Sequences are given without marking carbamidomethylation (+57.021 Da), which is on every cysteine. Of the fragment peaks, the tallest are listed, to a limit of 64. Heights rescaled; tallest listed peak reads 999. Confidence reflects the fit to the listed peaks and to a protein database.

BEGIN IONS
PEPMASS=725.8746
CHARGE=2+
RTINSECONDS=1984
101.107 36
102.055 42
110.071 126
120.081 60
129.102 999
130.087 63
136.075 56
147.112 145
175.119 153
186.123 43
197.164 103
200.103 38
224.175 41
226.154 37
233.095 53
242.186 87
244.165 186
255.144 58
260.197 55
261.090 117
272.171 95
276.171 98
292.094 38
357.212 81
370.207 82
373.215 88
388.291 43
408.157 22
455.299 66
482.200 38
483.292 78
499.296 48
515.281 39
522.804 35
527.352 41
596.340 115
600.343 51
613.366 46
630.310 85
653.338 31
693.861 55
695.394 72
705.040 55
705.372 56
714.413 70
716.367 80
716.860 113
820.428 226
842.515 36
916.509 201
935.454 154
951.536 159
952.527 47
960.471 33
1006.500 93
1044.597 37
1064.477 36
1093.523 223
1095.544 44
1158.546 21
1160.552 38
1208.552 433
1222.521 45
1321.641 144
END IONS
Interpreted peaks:
* 175.119 = y1
* 272.171 = y2
* 373.215 = y3
* 600.343 = y5
* 820.428 = y7
* 935.454 = y8
* 1006.500 = y9
* 1093.523 = y10
* 1208.552 = y11
* 1321.641 = y12
* 242.186 = b2
* 357.212 = b3
* 515.281 = b5
* 630.310 = b6
* 255.144 = y2-NH3
* 224.175 = b2-H2O
* 1160.552 = b11-H2O
* 101.107 = a1
* 716.367 = precursor-H2O^2
* 716.860 = precursor-NH3^2
* 136.075 = immonium Y
First choice: KIDSADGYNITPR via the M+1 peak [0.90]
Mods: none; Theoretical neutral mass: 1448.7260 Da; Share of listed intensity explained: 38%; Measured neutral mass: 1449.735 Da (M+1 peak); Stretches of unproven order: G7-Y8, N9-I10

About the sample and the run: Sampled organism(s): Nasonia vitripennis. Enzyme: trypsin. These spectra were measured on Q Exactive HF.